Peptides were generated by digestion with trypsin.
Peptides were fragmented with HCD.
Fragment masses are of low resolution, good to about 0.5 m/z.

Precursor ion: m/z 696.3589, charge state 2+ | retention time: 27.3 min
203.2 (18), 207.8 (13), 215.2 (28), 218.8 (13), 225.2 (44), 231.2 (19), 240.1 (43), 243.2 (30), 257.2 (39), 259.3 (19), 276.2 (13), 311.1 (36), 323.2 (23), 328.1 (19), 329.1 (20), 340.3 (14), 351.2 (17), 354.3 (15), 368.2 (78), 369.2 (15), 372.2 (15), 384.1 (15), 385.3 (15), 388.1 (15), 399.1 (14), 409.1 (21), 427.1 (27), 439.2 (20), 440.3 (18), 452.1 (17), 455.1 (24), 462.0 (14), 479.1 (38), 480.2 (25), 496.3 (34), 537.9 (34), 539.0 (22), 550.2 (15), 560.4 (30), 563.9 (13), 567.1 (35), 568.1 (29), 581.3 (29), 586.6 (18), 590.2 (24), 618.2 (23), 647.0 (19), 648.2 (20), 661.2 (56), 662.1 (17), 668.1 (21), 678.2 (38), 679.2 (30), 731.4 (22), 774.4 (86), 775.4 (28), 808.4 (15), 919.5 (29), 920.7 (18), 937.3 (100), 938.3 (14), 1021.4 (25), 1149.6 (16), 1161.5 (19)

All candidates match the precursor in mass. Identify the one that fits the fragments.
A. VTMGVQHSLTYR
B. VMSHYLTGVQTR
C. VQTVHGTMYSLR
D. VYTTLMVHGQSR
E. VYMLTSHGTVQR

VMSHYLTGVQTR, option B. Matched ions (b and y): 2 for A, 14 for B, 4 for C, 2 for D and 2 for E.

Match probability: 0.99
Peak labels: {"937.3": "y8", "774.4": "y7", "661.2": "y6", "537.9": "y9++", "560.4": "y5", "581.3": "y10++", "775.4": "y7 isotope", "427.1": "a4", "455.1": "b4", "590.2": "a5", "618.2": "b5", "731.4": "b6", "231.2": "b2", "1161.5": "y10", "203.2": "a2", "662.1": "y6 isotope", "938.3": "y8 isotope", "276.2": "y2"}